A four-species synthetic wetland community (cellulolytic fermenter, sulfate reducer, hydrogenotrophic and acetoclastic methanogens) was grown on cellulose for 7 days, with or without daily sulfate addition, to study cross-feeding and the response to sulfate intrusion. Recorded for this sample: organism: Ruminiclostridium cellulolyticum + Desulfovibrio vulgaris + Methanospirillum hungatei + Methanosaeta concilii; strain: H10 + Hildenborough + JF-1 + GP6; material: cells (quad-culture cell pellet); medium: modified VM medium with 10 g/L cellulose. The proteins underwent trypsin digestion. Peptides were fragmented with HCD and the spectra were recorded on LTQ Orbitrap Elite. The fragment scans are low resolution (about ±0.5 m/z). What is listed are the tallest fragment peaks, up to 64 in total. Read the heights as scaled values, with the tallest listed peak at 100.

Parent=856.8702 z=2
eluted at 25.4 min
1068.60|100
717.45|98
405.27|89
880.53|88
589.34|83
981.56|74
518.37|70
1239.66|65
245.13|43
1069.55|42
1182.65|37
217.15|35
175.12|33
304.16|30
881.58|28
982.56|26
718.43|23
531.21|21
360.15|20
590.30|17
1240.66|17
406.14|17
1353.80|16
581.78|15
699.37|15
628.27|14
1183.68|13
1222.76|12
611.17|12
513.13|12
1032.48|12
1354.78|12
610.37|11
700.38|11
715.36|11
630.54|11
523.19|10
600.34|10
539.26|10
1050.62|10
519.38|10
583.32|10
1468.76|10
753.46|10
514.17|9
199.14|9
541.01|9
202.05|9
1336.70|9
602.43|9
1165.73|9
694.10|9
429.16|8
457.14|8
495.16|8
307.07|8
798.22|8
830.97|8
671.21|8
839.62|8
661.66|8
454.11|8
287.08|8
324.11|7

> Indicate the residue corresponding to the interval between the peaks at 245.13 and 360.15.
Measured gap 115.02 versus residue mass 115.03: a match to aspartate (D).

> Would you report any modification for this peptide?
None.

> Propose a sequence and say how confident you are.
1. DEDNGNSTYQALTER 99%

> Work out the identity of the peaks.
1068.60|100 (y9+)
717.45|98 (y6+)
405.27|89 (y3+)
880.53|88 (y7+)
589.34|83 (y5+)
981.56|74 (y8+)
518.37|70 (y4+)
1239.66|65 (y11+)
245.13|43 (b2+)
1069.55|42 (y9+ iso1)
1182.65|37 (y10+)
217.15|35 (a2+)
175.12|33 (y1+)
304.16|30 (y2+)
881.58|28 (y7+ iso1)
982.56|26 (y8+ iso1)
718.43|23 (y6+ iso1)
531.21|21 (b5+)
360.15|20 (b3+)
590.30|17 (y5+ iso1)
1240.66|17 (y11+ iso1)
406.14|17 (y3+ iso1)
1353.80|16 (y12+)
581.78|15 (none)
699.37|15 (y6-H2O+)
628.27|14 (b6-NH3+)
1183.68|13 (y10+ iso1)
1222.76|12 (none)
611.17|12 (none)
513.13|12 (b5-H2O+)
1032.48|12 (none)
1354.78|12 (y12+ iso1)
610.37|11 (none)
700.38|11 (none)
715.36|11 (b7-NH3+)
630.54|11 (none)
523.19|10 (none)
600.34|10 (none)
539.26|10 (none)
1050.62|10 (y9-H2O+)
519.38|10 (y4+ iso1)
583.32|10 (none)
1468.76|10 (y13+)
753.46|10 (none)
514.17|9 (none)
199.14|9 (none)
541.01|9 (none)
202.05|9 (none)
1336.70|9 (y12-NH3+)
602.43|9 (none)
1165.73|9 (none)
694.10|9 (none)
429.16|8 (none)
457.14|8 (b4-NH3+)
495.16|8 (none)
307.07|8 (none)
798.22|8 (none)
830.97|8 (none)
671.21|8 (none)
839.62|8 (none)
661.66|8 (none)
454.11|8 (none)
287.08|8 (y2-NH3+)
324.11|7 (none)

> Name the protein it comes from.
Oligopeptidase F (Ccel_3460, B8I285, Ruminiclostridium cellulolyticum), residues 85 to 99.

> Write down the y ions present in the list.
y1, y2, y3, y4, y5, y6, y7, y8, y9, y10, y11, y12 and y13.

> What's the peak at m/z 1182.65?
The signal at m/z 1182.65 corresponds to y10+, namely the last 10 residues (NSTYQALTER), charge 1+.

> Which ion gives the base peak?
m/z 1068.60 = y9+; the last 9 residues (STYQALTER), charge 1+.